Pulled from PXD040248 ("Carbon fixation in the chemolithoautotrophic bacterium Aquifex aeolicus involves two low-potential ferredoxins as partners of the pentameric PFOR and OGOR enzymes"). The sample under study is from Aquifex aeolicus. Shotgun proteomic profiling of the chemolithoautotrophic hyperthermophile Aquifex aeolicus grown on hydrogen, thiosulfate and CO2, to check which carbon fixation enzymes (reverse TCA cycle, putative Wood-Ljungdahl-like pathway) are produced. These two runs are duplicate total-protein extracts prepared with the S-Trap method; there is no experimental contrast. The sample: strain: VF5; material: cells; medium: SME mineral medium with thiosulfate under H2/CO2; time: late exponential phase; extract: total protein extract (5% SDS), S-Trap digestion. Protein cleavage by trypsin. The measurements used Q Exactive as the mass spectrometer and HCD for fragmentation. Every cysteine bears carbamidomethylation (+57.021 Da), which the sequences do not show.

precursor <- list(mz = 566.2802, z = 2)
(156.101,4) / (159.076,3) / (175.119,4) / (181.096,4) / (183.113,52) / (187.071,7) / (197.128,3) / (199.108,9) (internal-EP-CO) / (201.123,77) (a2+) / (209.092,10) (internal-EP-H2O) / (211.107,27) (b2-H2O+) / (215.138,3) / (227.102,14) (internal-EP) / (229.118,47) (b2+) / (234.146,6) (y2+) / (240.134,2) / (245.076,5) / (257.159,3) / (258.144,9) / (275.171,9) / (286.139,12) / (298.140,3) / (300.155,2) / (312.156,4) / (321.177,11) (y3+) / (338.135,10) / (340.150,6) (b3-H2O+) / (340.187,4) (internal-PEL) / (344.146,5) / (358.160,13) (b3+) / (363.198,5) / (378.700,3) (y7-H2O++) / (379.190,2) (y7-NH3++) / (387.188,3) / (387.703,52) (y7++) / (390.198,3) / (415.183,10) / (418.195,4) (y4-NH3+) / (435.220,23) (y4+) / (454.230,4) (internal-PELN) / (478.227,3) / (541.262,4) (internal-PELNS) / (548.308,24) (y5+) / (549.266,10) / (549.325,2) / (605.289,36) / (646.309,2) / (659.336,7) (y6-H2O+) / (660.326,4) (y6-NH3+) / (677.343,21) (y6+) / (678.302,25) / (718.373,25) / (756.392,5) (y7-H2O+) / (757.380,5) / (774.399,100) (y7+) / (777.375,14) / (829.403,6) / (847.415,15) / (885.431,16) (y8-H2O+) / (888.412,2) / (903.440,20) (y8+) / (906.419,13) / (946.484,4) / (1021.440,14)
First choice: EVEPELNSSK
Chance of being right: 0.99
Next best: none
Modified residues: none
Chemical formula: C47H78N12O20
Theoretical neutral mass: 1130.5455 Da
Precursor mass error: +0.3 ppm
Share of listed intensity explained: 60%
Bond coverage: 7 of 9
Protein match: Ketol-acid reductoisomerase (NADP(+)) (ilvC, O67289)
Position in protein: 93-102
Precursor neutral mass: 1130.546 Da
Order taken from the database: E1-V2, S9-K10